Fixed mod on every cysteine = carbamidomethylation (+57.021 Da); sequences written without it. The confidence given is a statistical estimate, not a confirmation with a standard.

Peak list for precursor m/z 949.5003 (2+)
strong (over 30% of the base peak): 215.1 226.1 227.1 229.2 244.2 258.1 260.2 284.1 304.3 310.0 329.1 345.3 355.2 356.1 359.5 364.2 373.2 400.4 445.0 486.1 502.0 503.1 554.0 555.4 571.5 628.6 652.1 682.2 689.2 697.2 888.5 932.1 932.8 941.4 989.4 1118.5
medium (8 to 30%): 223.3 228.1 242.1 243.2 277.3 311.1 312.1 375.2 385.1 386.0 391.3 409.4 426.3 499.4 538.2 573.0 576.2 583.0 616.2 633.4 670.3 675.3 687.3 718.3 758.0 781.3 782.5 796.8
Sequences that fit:
1. KDFYQVETGITLNEIK: confident, 99%
PTMs: none | Formula: C86H136N20O28 | Precursor error: +1.4 ppm | Intensity explained: 15% | Cleavages seen: 7 of 15 | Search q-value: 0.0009 | From protein: 2-isopropylmalate synthase (leuA, P94565) | Location: 251-266 | Observed mass: 1896.986 Da
What each peak is:
y2	260.2
y5	616.2
b2	244.2
b3	391.3
b4	554.0
b5	682.2
b6	781.3
y2-H2O	242.1
b2-H2O	226.1

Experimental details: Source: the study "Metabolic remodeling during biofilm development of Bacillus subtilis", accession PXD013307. Sample species: Bacillus subtilis subsp. subtilis NCIB 3610 = ATCC 6051 = DSM 10. Time-resolved study of metabolic remodeling during pellicle biofilm development in Bacillus subtilis, combining metabolomics, transcriptomics and proteomics. Biofilm cells were sampled at time points from 8 to 32 hours of growth; these runs are proteomic analyses of late biofilm time points. Digestion enzyme: trypsin. Precursors were fragmented using HCD. Low-resolution MS/MS; allow 0.5 m/z on fragment masses.